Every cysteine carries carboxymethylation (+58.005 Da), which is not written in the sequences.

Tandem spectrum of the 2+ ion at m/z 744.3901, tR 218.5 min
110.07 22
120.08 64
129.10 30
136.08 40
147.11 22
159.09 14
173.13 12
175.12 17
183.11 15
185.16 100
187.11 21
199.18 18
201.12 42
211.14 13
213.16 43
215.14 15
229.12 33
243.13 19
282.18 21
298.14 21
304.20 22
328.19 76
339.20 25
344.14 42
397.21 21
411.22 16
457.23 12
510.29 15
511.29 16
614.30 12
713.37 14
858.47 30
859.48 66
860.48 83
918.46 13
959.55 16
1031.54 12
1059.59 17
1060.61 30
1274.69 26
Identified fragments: 147.11 y1 +K, 918.46 y7, 1031.54 y8 +I, 229.12 b2 +DL, 344.14 b3 +D, 457.23 b4 +L, 129.10 y1-H2O, 201.12 a2, 159.09 immonium W
Putative peptide: DLDLIQTWNLEK
Reliability: high
Calculated mass: 1486.7668 Da
Mass error: -0.7 ppm
Share of listed intensity explained: 19%
Bond coverage: 5 of 11
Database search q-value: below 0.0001
Source protein: Microtubule actin crosslinking factor 1 (MACF1, A0A8I3WPV5)
Neutral mass: 1486.766 Da

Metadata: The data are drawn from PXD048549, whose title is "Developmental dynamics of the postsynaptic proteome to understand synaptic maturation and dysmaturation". The study's record names Callithrix jacchus and Mus musculus. Recorded for this sample: health: normal; time: adult; extract: postsynaptic density fraction. The proteins had been digested by trypsin. Tandem mass spectra were obtained on Q Exactive HF-X by means of HCD fragmentation.